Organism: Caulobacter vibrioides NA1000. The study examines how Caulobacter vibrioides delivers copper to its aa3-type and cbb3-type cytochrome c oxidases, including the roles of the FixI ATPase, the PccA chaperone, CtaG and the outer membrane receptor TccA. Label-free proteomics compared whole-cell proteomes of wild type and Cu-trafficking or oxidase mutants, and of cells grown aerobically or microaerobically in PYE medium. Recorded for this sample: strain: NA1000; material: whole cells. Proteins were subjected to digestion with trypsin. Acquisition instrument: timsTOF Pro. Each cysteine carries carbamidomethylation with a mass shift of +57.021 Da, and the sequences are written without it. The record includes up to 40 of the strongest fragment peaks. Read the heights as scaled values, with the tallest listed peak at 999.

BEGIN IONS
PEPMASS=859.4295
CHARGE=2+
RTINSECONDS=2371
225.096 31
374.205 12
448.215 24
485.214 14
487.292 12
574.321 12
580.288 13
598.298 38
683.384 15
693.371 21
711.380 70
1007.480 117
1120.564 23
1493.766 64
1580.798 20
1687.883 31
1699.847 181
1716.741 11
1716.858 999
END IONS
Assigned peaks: y4 = 448.215, y9 = 1007.480, y10 +L = 1120.564, y13 +PYL = 1493.766, y14 +S = 1580.798, b2 +HS = 225.096, b4 +PY = 485.214, b5 +L = 598.298, b6 +L = 711.380, b5-H2O = 580.288, b6-H2O = 693.371, a6 = 683.384, int PYL = 374.205, int PYLL = 487.292
Call: HSPYLLPTVFDASDR (probable)
Mods: none
Theoretical neutral mass: 1716.8471 Da
Protein match: ABC transporter, periplasmic component (CCNA_02275, A0A0H3C9E9)
Position in protein: 26-40
Species: Caulobacter vibrioides
Precursor neutral mass: 1716.844 Da
Residues whose order the peaks leave open: P3-Y4, P7-D11, A12-R15